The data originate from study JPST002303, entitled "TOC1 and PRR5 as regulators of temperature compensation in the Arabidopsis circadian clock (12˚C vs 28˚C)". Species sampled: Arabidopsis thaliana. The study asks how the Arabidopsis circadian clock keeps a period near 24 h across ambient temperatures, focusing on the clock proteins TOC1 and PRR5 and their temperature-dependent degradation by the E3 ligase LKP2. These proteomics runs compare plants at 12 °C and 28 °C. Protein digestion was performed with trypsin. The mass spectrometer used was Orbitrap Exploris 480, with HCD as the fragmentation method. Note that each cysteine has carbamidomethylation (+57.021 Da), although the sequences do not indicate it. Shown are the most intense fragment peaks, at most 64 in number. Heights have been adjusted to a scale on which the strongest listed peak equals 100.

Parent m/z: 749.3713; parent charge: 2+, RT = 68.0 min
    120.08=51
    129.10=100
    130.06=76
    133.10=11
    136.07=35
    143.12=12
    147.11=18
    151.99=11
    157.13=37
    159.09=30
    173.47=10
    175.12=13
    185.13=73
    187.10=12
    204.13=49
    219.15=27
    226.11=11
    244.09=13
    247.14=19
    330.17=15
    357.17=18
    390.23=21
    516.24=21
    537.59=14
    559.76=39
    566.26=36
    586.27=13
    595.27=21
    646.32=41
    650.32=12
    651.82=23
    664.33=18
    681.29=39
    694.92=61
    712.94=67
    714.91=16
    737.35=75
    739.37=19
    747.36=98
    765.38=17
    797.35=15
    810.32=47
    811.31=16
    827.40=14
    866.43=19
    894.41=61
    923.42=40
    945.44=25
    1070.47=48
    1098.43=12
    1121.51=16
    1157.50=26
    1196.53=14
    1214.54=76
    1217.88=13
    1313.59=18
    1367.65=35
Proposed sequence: IAVGSFLEDYNNR
Match probability: 99%
Calculated monoisotopic mass: 1496.7260 Da; Order not fixed by the main ion series: I1-A2, Y10-N12
Annotated peaks: 120.08 immonium F, 136.07 immonium Y, 157.13 a2+, 175.12 y1+, 185.13 b2+, 566.26 y4+, 681.29 y5+, 810.32 y6+, 923.42 y7+, 1070.47 y8+, 1157.50 y9+, 1196.53 y10-H2O+, 1214.54 y10+, 1313.59 y11+